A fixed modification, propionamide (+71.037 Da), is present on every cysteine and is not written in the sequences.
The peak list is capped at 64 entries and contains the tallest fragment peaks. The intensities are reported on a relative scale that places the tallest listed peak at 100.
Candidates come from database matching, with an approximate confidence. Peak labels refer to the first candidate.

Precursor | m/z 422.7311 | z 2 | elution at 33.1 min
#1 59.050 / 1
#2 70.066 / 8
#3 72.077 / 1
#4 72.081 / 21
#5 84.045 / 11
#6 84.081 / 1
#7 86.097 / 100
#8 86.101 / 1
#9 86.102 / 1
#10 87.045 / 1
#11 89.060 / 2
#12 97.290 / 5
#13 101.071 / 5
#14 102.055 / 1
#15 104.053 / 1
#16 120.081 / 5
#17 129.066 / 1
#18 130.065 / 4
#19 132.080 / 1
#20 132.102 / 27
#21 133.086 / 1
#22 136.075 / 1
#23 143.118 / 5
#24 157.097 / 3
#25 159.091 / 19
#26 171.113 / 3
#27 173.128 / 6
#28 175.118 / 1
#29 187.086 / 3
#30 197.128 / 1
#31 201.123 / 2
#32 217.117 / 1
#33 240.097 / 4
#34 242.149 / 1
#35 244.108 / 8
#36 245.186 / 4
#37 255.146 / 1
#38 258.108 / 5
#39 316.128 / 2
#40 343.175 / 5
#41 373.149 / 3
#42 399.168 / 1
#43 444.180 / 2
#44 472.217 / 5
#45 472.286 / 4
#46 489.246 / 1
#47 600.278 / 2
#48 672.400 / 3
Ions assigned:
m/z 72.081: Imm-V
m/z 84.045: Imm-E-H2O
m/z 86.097: Imm-L/I
m/z 101.071: Imm-Q
m/z 102.055: Imm-E
m/z 132.102: y1
m/z 157.097: b2
m/z 159.091: Imm-W
m/z 240.097: int. EQ-H2O
m/z 242.149: int. QL
m/z 244.108: int. GW
m/z 245.186: y2
m/z 258.108: int. EQ
m/z 316.128: int. WE
m/z 343.175: b3
m/z 373.149: int. GWE
m/z 472.217: b4
m/z 600.278: b5
Plausible peptides:
1. VGWEQLL: 0.95
PTMs: none | Precursor error: -1.7 ppm | Intensity explained: 76% | Backbone bonds with an ion: 5 of 6 | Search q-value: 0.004 | Observed mass: 843.448 Da | Specificity: one end was not made by the enzyme

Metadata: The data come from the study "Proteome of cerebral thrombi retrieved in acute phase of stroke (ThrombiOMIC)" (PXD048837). The sample is from Homo sapiens. Recorded for this sample: material: cerebral thrombus; clinical group: acute ischemic stroke with large vessel occlusion; treatment: mechanical thrombectomy; extract: gel portion 130-40 kDa, in-gel tryptic digest. Protease: trypsin. The spectra come from Q Exactive, and fragmentation was by HCD.